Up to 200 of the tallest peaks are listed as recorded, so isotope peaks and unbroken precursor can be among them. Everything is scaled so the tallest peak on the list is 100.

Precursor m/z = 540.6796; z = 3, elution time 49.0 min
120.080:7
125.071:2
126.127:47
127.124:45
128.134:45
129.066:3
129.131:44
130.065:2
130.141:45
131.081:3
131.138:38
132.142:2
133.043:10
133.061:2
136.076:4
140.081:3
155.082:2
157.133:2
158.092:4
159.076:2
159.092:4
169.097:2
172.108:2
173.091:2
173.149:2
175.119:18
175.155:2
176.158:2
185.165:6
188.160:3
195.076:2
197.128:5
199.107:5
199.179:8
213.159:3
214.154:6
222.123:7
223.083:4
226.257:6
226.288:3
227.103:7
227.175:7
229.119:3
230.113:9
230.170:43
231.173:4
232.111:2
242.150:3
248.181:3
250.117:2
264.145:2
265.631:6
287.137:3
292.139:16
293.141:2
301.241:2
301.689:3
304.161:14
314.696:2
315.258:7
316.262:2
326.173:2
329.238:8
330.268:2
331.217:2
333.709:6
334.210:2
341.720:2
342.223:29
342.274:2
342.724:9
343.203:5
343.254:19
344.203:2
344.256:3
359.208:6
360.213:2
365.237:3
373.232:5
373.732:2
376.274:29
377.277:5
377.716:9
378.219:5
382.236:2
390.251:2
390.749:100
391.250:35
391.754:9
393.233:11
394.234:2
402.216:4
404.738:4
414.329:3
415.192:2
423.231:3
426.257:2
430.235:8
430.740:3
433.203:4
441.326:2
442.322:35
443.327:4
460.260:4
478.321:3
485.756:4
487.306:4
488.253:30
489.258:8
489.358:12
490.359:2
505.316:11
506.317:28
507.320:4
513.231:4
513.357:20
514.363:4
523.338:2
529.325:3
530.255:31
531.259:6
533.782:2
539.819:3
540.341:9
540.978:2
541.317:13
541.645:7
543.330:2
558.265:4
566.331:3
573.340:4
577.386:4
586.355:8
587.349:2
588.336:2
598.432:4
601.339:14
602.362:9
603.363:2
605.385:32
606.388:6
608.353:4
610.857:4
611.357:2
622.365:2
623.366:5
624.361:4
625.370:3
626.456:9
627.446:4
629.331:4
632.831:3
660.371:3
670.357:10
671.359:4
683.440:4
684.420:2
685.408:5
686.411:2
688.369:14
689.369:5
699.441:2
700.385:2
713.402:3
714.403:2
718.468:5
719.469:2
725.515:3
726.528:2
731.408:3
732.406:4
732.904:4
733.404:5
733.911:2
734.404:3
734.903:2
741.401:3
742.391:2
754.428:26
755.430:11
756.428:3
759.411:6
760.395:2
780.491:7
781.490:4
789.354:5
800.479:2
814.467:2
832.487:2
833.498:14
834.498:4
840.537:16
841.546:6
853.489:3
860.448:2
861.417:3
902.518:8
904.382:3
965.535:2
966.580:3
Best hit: (+229.16)-LVAIVDPH(+57.02)IK(+229.16)
Probability: 0.90
Next best: none
Mods: a TMT 6/10/11-plex tag on the N-terminus, carbamidomethylation on H8 and a TMT 6/10/11-plex tag on K10
Chemical formula: C70[13C]8H132N16[15N]2O18
Calculated mass: 1619.0176 Da
Error: -0.4 ppm
Intensity explained: 45%
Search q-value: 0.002
Protein: Neutral alpha-glucosidase AB (GANAB, Q14697)
Location: 463-472
Taxon: Homo sapiens
Fragment annotation:
ion	m/z
reporter	126.127
reporter	127.124
reporter	128.134
reporter	129.131
reporter	130.141
reporter	131.138
reporter isotope	132.142
cleaved tag	230.170
cleaved tag isotope	231.173
a1	315.258
a1 isotope	316.262
y3-NH3^2	333.709
y3-NH3^2 isotope	334.210
y3^2	342.223
y3^2 isotope	342.724
b1	343.254
b1 isotope	344.256
y1	376.274
y1 isotope	377.277
y4-NH3^2	382.236
y4^2	390.749
y4^2 isotope	391.250
y4^2 2nd isotope	391.754
a2	414.329
b2	442.322
b2 isotope	443.327
y2	489.358
y2 isotope	490.359
b3	513.357
b3 isotope	514.363
y3	683.440
b5	725.515
y4	780.491
y4 isotope	781.490
b6	840.537
b6 isotope	841.546

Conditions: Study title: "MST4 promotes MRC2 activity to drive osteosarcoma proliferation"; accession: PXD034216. Source organism: Homo sapiens. Conditions of this sample: strain: SaOS-2; material: osteosarcoma cells; tmt mix: MST4 overexpression and empty vector control, three replicates each. Cleaved with trypsin. Mass spectrometer: Orbitrap Fusion. Fragmentation method: HCD.